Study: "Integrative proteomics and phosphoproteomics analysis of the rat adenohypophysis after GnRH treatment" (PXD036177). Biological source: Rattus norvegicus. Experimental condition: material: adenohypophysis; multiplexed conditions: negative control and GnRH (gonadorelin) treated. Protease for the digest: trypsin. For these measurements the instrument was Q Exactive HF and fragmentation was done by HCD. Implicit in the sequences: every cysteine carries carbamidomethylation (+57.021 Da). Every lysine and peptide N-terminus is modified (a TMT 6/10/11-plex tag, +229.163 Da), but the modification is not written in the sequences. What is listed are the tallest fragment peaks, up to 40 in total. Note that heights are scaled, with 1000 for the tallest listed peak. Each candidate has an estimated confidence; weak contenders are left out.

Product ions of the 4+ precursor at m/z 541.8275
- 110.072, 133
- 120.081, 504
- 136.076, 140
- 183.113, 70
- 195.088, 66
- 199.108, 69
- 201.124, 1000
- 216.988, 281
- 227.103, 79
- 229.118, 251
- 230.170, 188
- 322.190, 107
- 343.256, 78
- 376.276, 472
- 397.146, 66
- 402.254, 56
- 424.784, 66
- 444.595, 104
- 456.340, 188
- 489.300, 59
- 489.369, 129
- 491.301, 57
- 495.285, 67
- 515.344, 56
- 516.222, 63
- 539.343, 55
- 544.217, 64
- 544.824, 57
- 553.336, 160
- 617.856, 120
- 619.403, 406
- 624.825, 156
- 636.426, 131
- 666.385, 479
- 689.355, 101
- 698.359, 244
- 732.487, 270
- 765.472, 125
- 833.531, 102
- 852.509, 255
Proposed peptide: ILYLTPEQEKDK - 99%
PTMs: only the fixed ones | Precursor error: +2.3 ppm | Share of listed intensity explained: 42% | Precursor neutral mass: 2163.281 Da
Peaks accounted for:
- 110.072, 133 [?]
- 120.081, 504 [?]
- 136.076, 140 [immonium Y]
- 183.113, 70 [?]
- 195.088, 66 [?]
- 199.108, 69 [?]
- 201.124, 1000 [?]
- 216.988, 281 [?]
- 227.103, 79 [?]
- 229.118, 251 [?]
- 230.170, 188 [intact tag]
- 322.190, 107 [?]
- 343.256, 78 [b(1)]
- 376.276, 472 [y(1)]
- 397.146, 66 [?]
- 402.254, 56 [?]
- 424.784, 66 [y(3)++]
- 444.595, 104 [y(7)+++]
- 456.340, 188 [b(2)]
- 489.300, 59 [y(4)++]
- 489.369, 129 [?]
- 491.301, 57 [y(2)]
- 495.285, 67 [?]
- 515.344, 56 [?]
- 516.222, 63 [?]
- 539.343, 55 [?]
- 544.217, 64 [?]
- 544.824, 57 [y(5)-NH3++]
- 553.336, 160 [y(5)++]
- 617.856, 120 [y(6)++]
- 619.403, 406 [b(3)]
- 624.825, 156 [?]
- 636.426, 131 [?]
- 666.385, 479 [y(7)++]
- 689.355, 101 [?]
- 698.359, 244 [?]
- 732.487, 270 [b(4)]
- 765.472, 125 [?]
- 833.531, 102 [b(5)]
- 852.509, 255 [?]